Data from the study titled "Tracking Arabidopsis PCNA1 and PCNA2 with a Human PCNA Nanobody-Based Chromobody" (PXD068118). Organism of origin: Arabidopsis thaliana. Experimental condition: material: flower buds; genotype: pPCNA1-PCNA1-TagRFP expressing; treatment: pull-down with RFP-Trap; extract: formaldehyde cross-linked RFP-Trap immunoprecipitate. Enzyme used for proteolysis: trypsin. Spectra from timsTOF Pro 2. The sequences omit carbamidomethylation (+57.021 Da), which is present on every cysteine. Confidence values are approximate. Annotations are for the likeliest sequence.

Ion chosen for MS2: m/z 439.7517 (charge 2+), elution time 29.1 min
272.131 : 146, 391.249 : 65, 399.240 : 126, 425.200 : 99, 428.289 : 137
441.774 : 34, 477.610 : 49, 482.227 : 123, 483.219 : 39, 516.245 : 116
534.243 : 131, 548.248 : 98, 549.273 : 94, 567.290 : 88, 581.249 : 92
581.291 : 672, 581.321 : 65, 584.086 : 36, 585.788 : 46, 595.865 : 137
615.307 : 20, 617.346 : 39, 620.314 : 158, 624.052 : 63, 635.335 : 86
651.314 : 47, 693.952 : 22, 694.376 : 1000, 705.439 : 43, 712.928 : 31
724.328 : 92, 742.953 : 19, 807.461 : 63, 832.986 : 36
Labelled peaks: 425.20 is y(3); 482.23 is y(4); 581.29 is y(5); 694.38 is y(6); 807.46 is y(7)
Peptide candidates:
- ALIVGDYK [99%]
PTMs: none | Monoisotopic mass: 877.4909 Da | Bonds covered: 5 of 7 | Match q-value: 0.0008